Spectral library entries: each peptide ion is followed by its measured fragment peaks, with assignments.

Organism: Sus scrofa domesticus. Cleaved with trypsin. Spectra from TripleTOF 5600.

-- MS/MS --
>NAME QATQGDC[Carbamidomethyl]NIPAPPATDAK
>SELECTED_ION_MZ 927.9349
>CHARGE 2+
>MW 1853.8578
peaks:
  699.365  100 <y7>
  867.457  86 <y9>
  971.382  22 <b9-NH3>
  988.402  12 <b9>
  602.315  11 <y6>
  918.935  11 <p-H2O^2+>
  333.181  9 <y3>
  980.551  9 <y10>
  970.399  9 <b9-H2O>
  770.403  9 <y8>
  700.356  8
  560.211  8
  650.320  7
  1156.503  7 <b11>
  584.224  7 <b6-NH3>
  482.222  7 <int. PPATD>
  1094.566  7 <y11>
  1138.491  6 <b11-H2O>
  857.323  6 <b8-H2O>
  875.325  6 <b8>
  953.376  5
  1426.683  5 <y14>
  681.349  5 <y7-H2O>
  659.207  5
  849.437  5 <y9-H2O>
  858.300  5 <b8-NH3>
  571.274  4
  218.151  4 <y2>
  283.138  4 <b3-H2O>
  349.191  4
  434.232  4 <y4>
  553.264  4 <int. PPATDA>
  670.273  4
  721.347  4
  840.281  4
  1254.604  4 <y12>
  1369.650  4 <y13>
  919.400  4
  301.111  3
  266.149  3 <int. PAP>
  367.144  3
  390.104  3
  404.124  3
  411.198  3 <b4-H2O>
  412.177  3 <b4-NH3>
  447.130  3 <int. GDC[Carbamidomethyl]N>
  943.382  3
  960.427  2
  957.400  2
  1426.601  2
  200.104  2 <b2>
  200.137  2
  254.113  2
  284.134  2
  318.165  2
  1408.681  2
  954.365  2
  1491.622  1
Probability: 99%

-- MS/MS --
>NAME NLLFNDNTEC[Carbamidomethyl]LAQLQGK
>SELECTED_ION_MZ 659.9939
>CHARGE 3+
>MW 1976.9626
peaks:
  200.136  100 <a2>
  644.374  88 <y6>
  757.457  88 <y7>
  228.132  73 <b2>
  972.553  59
  936.551  58
  313.189  58 <int. LAQ>
  341.210  58
  502.190  58
  1064.604  58
  1046.534  53 <y9>
  618.276  52
  654.305  52
  133.043  44 <C(cam) immonium>
  159.091  44
  199.181  44
  204.139  44
  231.115  44
  244.094  44
  739.378  44
  804.445  44
  900.455  44 <y8-NH3>
  933.485  44
  541.316  40
  514.183  30
  882.429  29
  917.503  29 <y8>
  120.091  29
  127.087  29
  136.076  29
  144.105  29
  173.126  29
  186.118  29
  229.094  29
  258.149  29
  332.189  29 <y3>
  345.193  29
  347.166  29
  386.198  29
  396.245  29
  436.231  29
  459.246  29 <y8^2+>
  497.299  29
  559.248  29
  574.226  29
  644.302  29
  714.319  29
  918.526  29
  1026.996  29
  1028.475  29
  1043.474  29 <b9-H2O>
  1050.527  29
  1121.615  29
  1130.510  29
  1376.627  29 <y12>
  1677.568  29
  1490.661  16 <y13>
Probability: 99%

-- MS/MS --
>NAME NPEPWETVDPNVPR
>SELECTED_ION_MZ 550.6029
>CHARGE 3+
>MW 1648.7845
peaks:
  582.336  100 <y5>
  504.280  39
  1648.865  33
  697.361  32 <y6>
  617.360  23
  836.361  19 <b7-H2O>
  1384.723  18
  485.286  17 <y4>
  854.373  17 <b7>
  753.321  14 <b6>
  702.392  13
  1050.065  12
  272.171  11 <y2>
  692.415  11
  607.324  10
  391.193  10
  758.458  10
  2099.093  10
  413.182  10 <int. EPW>
  620.313  9
  1068.461  9 <b9>
  262.152  9
  1383.718  9
  525.782  8
  1033.544  8
  717.382  8
  462.246  8
  496.222  8
  624.273  8 <b5>
  837.422  7
  531.331  7
  796.426  7 <y7>
  589.309  7
  371.241  7 <y3>
  890.500  7
  212.102  6 <b2>
  284.139  6
  741.432  6
  341.147  6 <b3>
  349.187  6 <y6^2+>
  593.327  6
  830.449  5
  720.404  5
  688.395  5
  1332.675  5
  565.315  5 <y5-NH3>
  311.171  5 <int. PNV>
  129.101  5
  352.197  5
  802.452  5
  494.244  5
  931.488  5
  815.426  5
  829.465  5
  399.180  5
  453.248  5
  607.242  5 <b5-NH3>
  699.349  5
  935.441  5 <b8-H2O>
  953.439  5 <b8>
  438.254  4
  110.071  4
  255.148  4 <y2-NH3>
  1016.530  4
  644.407  4
  288.138  4
  418.686  4
  657.348  4
  728.320  4 <int. PWETVD>
  962.483  4
  1100.590  4
  668.024  4
  736.283  4 <b6-NH3>
  803.430  4
  514.230  4 <int. PWET>
  682.344  4
  575.304  4
  608.313  4
  517.283  4
  848.447  4
  1076.574  4
  195.076  3 <b2-NH3>
  864.446  3
  243.118  3
  872.479  3
  159.090  3 <W immonium>
  201.120  3
  324.123  3 <b3-NH3>
  886.449  3
  266.148  3
  1463.727  3
  648.358  3
  963.511  3
  157.135  3
  173.128  3
  187.076  3
  210.024  3
  316.143  3
  359.181  3
  361.200  3
Probability: 98%